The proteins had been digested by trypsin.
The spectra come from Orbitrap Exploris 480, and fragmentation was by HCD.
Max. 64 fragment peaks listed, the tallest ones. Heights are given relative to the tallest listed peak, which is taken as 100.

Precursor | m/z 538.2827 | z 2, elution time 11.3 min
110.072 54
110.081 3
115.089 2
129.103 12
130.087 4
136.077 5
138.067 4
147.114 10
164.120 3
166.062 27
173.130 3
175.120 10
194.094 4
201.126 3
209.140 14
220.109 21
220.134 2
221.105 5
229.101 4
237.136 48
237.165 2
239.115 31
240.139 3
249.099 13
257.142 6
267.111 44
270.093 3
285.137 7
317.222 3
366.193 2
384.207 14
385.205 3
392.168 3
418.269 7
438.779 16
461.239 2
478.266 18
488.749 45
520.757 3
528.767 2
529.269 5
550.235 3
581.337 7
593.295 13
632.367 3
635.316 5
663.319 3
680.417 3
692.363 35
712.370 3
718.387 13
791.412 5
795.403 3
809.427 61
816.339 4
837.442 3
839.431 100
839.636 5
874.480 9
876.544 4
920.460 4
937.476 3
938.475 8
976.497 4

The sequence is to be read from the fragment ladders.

The neutral mass is 1074.551 Da for the 2+ precursor at m/z 538.2827.

y fragments, read from the C-terminus, starting with one water and one proton (19.018):
y1 175.120: +156.102 = R
y 478.266: +303.146 = possibly M(+15.99) + R
y 593.295: +115.029 = D
y 692.363: +99.068 = V
y 839.431: +147.068 = F
y 976.497: +137.066 = H
Step from the final y ion to the whole peptide (MH+): 99.06 = V

b series read N-terminus first; origin at a proton (1.007):
b2 237.136: +236.129 = possibly H + V
b3 384.207: +147.071 = F

Sequence with mass gaps: VHFVD{303.146}R.

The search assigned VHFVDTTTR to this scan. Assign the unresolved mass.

Gap 303.146 -> TTT (303.143)
Whole peptide: calculated 1074.546 Da, measured 1074.551.

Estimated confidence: 0.99
Matched peaks:
110.07 → immonium H
175.12 → y1
209.14 → a2
237.14 → b2
257.14 → HF-CO internal
285.14 → HF internal
366.19 → b3-H2O
384.21 → b3
461.24 → y4-NH3
478.27 → y4
488.75 → y8^2+
593.30 → y5
692.36 → y6
839.43 → y7
976.50 → y8